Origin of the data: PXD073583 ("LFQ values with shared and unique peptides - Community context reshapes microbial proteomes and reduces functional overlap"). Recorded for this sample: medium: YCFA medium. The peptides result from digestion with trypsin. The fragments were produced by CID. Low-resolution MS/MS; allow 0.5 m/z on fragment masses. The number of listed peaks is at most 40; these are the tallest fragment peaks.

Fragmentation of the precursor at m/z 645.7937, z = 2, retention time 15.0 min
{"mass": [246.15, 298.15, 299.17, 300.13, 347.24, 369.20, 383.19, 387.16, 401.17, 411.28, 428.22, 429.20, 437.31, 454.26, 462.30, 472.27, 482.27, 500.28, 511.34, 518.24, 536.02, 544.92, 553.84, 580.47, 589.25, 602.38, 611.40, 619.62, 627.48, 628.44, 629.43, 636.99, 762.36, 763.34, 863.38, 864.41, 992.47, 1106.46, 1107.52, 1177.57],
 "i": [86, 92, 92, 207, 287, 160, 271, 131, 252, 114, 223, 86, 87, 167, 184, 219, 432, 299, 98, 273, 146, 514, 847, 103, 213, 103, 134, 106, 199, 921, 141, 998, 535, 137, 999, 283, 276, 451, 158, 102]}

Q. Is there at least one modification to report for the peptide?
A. No, nothing to report.

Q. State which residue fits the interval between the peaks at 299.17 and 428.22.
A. A difference of 129.05 is observed; it matches glutamate (E), residue mass 129.04.

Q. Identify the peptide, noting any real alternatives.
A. IANETDENQEK - 0.99

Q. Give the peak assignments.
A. 299.17 b3, 387.16 y3-NH3, 411.28 b4-NH3, 428.22 b4, 429.20 b4 isotope, 500.28 y4-H2O, 511.34 b5-H2O, 518.24 y4, 544.92 y9-H2O^2+, 553.84 y9^2+, 589.25 y10^2+, 636.99 prec-H2O^2+, 762.36 y6, 763.34 y6 isotope, 863.38 y7, 864.41 y7 isotope, 992.47 y8, 1106.46 y9, 1107.52 y9 isotope, 1177.57 y10

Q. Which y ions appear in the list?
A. y4, y6, y7, y8, y9 and y10.

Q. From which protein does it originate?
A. Cell fate regulator YaaT, PSP1 superfamily (Controls sporulation, competence, biofilm development) (SAMN02745229_02939, A0A1M6AE41, Butyrivibrio fibrisolvens), residues 66 to 76.

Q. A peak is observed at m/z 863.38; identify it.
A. The peak at m/z 863.38 is assigned to y7, which represents the last 7 residues (TDENQEK), charge 1+.

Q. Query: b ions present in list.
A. b3 and b4.